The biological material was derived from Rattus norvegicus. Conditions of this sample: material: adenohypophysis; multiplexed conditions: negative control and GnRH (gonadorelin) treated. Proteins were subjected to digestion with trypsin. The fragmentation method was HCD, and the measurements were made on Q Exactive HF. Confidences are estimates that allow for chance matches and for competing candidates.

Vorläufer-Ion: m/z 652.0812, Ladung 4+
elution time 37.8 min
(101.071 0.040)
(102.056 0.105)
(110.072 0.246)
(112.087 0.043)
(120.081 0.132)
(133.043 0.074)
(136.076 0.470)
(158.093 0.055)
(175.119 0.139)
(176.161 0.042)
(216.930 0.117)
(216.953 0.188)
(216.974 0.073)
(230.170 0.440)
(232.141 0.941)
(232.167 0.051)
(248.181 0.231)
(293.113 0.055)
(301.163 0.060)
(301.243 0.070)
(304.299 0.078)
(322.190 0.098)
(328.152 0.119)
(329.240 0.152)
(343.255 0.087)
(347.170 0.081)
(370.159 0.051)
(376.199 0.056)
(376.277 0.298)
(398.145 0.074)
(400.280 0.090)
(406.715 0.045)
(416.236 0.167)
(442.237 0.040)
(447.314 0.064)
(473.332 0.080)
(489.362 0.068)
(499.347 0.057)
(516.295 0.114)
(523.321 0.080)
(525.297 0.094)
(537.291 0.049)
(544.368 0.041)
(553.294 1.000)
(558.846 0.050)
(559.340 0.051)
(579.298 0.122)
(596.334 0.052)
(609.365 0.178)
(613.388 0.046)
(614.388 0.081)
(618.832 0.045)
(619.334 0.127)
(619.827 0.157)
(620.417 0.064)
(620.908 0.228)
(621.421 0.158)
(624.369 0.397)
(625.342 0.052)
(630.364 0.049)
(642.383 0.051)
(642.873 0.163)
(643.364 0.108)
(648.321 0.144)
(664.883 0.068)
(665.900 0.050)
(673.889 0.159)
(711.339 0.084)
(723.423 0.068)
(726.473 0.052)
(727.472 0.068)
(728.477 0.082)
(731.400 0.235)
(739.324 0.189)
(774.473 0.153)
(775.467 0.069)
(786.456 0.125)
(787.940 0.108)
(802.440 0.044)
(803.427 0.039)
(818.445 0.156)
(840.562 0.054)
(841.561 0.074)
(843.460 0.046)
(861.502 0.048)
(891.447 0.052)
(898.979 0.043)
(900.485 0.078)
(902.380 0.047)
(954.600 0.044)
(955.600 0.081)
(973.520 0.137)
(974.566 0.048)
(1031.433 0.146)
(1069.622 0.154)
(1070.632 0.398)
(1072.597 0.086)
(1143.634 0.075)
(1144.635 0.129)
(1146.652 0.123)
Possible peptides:
1) (+229.16)-GEYC(+57.02)YELDETAVRPGYPK(+229.16), near certain, 99%
Mods: a TMT 6/10/11-plex tag on the N-terminus, carbamidomethylation on C4 and a TMT 6/10/11-plex tag on K18
Calculated mass: 2604.2936 Da
Precursor mass error: +0.8 ppm
Backbone bonds with an ion: 12 of 17
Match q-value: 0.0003
Organism: Rattus norvegicus
Identified fragments: 102.056 Imm-E, 112.087 Imm-R-NH3, 133.043 Imm-C(cam), 136.076 Imm-Y, 230.170 tag ion, 376.277 y1, 416.236 b2, 473.332 y2, 523.321 y7^2, 558.846 y8^2, 579.298 b3, 609.365 y9^2, 664.883 y10-H2O^2, 673.889 y10^2, 711.339 a4, 731.400 y11^2, 739.324 b4, 787.940 y12^2, 843.460 y13-H2O^2, 902.380 b5, 1031.433 b6